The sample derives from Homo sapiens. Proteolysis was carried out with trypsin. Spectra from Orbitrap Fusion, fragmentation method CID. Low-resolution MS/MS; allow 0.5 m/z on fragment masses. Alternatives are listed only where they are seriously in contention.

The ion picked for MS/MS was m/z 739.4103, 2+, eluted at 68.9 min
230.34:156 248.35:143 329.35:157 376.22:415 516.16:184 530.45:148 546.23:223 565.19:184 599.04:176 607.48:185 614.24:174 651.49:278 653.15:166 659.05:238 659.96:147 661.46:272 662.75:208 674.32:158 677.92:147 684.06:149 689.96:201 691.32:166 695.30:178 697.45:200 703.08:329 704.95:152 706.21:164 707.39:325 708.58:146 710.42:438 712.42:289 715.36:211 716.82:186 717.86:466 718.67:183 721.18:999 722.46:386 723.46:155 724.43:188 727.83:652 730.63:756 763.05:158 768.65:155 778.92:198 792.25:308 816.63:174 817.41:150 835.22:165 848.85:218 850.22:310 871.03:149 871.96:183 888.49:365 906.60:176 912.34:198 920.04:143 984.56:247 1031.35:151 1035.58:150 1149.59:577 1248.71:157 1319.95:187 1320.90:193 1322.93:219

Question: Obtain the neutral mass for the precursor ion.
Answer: 1476.806 Da [(m/z − 1.00728) × 2].

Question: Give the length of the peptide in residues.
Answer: Number of residues: 11.

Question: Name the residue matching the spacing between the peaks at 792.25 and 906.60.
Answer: Observed difference: 114.35. Matching residue: asparagine (N). Residue mass: 114.04.

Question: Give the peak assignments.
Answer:
888.49 → y8
1035.58 → y9
1149.59 → y10
329.35 → b1
661.46 → b4
792.25 → b5
906.60 → b6
730.63 → precursor-H2O^2

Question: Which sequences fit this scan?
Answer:
1. [TMT6plex]-VNFAMNVGK[Acetyl]AR 98%

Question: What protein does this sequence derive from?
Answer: Pyruvate kinase PKM (PKM, P14618), residues 490 to 500.

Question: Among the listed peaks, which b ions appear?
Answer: b1, b4, b5 and b6.